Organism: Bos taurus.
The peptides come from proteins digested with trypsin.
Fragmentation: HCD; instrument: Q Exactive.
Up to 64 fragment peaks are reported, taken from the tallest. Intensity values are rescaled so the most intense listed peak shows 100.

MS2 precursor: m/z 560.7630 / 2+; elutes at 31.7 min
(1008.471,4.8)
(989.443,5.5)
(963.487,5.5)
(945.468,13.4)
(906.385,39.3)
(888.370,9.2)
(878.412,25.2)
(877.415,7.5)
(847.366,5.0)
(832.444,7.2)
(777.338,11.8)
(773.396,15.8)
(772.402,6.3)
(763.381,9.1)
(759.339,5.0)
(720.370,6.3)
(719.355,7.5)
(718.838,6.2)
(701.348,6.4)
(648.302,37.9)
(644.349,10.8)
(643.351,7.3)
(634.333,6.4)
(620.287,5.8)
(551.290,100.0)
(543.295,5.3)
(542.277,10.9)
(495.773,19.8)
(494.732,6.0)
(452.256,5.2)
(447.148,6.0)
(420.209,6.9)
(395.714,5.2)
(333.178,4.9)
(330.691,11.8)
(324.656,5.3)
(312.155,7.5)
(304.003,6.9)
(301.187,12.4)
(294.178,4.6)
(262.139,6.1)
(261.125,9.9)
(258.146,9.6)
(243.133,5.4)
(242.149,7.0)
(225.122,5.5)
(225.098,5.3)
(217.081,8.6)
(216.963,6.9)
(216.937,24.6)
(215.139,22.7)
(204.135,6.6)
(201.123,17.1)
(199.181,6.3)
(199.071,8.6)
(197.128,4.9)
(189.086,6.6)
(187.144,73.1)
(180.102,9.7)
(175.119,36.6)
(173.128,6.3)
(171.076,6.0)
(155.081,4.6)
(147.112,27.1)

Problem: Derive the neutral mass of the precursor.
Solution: Take the m/z, subtract 1.00728, multiply what remains by 2, and you get 1119.511 Da.

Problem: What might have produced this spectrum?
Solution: TLEEPMSADK - 99%

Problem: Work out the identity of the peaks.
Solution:
  187.14 a2
  906.39 y8
  648.30 y6
  147.11 y1
  215.14 b2
  777.34 y7
  888.37 y8-H2O
  420.21 y4
  262.14 y2
  324.66 y6++
  759.34 y7-H2O
  333.18 y3
  197.13 b2-H2O